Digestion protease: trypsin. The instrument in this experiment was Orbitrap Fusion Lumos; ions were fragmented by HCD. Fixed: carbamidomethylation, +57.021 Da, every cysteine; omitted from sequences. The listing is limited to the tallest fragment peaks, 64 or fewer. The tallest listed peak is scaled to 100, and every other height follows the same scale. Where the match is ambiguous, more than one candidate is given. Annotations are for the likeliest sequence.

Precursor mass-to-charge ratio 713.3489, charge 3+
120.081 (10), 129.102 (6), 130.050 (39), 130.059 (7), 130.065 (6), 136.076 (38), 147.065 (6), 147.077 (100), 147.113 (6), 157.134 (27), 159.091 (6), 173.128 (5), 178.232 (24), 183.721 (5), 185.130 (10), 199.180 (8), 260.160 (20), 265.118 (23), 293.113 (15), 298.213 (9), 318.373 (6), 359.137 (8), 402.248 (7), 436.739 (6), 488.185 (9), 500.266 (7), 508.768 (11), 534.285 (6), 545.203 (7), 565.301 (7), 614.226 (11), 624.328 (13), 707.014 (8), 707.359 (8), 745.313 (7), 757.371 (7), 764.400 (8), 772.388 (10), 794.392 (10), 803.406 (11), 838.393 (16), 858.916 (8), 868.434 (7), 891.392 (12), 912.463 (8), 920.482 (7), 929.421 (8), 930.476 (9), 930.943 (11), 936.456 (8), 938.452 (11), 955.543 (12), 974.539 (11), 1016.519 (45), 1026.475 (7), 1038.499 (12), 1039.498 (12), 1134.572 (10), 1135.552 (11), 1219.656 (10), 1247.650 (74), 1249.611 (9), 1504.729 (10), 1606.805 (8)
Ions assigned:
y1 147.08
b10 1247.65
y1-NH3 130.05
imm Y 136.08
a2 265.12
y2 260.16
b2 293.11
b10²⁺ 624.33
y8 891.39
b13²⁺ 803.41
b8 974.54
b16-H2O²⁺ 930.94
b9 1134.57
b13-H2O²⁺ 794.39
b12 1504.73
a10 1219.66
int PCTE 488.19
int PCT 359.14
b6 764.40
b14-H2O²⁺ 858.92
int PCTEG 545.20
y13-NH3²⁺ 757.37
Likeliest peptide: YETTIRPICLPCTEGSIQ [99%]
Chemical formula: C91H148N24O31S2 | Explained intensity: 52% | Backbone bonds with an ion: 9 of 17 | Order not fixed by the main ion series: Y1-E2, T3-R6, P7-I8, P11-C12, E14-S16